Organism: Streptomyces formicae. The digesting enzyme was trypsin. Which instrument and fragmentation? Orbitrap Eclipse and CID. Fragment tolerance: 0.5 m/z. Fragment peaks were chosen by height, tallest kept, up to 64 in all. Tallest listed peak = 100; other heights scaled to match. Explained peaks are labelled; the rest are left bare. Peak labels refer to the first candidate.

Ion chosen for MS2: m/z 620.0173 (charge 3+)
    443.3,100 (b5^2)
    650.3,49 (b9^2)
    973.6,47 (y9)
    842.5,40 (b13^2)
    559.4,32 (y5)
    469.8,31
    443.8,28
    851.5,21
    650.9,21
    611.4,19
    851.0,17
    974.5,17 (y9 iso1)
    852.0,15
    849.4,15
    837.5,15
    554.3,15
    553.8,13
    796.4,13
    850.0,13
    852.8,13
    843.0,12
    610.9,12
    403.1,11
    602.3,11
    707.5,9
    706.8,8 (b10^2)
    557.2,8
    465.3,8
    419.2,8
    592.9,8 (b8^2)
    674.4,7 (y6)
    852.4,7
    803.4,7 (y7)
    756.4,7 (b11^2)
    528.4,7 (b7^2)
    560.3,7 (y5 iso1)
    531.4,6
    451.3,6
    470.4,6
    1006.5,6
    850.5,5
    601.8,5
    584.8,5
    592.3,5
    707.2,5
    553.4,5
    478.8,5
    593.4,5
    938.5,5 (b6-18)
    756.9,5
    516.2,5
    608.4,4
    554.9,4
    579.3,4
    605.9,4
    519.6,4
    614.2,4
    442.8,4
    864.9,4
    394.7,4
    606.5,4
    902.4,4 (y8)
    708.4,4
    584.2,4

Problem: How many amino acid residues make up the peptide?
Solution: Peptide length = 14 residues.

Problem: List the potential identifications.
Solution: (tmtpro)-RLPVDAVEDLVGDR, 0.99